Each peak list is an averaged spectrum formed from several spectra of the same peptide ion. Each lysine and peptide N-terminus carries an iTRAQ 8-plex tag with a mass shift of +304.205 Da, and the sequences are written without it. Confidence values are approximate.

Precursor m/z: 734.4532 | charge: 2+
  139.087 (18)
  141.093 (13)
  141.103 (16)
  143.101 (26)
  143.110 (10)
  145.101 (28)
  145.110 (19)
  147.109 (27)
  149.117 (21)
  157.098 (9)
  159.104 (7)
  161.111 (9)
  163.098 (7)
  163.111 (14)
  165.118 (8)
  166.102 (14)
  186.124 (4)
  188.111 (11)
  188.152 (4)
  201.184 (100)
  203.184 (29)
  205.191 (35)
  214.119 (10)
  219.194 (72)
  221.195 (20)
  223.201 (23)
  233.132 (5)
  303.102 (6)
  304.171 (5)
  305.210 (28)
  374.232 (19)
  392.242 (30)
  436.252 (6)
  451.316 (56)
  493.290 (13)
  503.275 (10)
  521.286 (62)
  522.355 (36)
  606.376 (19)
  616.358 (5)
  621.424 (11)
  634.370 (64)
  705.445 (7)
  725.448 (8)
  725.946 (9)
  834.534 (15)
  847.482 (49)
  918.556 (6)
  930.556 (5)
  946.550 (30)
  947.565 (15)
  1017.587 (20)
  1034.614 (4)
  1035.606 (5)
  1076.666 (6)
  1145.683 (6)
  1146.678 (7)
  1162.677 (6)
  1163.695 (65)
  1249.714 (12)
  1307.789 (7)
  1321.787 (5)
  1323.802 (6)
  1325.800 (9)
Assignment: SELVNVAK, probability 99%
Modifications: only the fixed ones; Monoisotopic mass: 1466.8918 Da; Bond coverage: 6 of 7; Source protein: Trigger factor (tig, P0A850); Order taken from the database: V4-N5
Peak annotations: intact tag (305.210), b1 (392.242), y1 (451.316), a2 (493.290), b2-H2O (503.275), b2 (521.286), y2 (522.355), a3 (606.376), b3-H2O (616.358), y3 (621.424), b3 (634.370), parent-H2O++ (725.448), parent-NH3++ (725.946), y5 (834.534), b5 (847.482), a6 (918.556), b6 (946.550), b6 13C (947.565), b7 (1017.587), y7 (1076.666)

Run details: The sample was taken from Escherichia coli. Precursors were fragmented using HCD.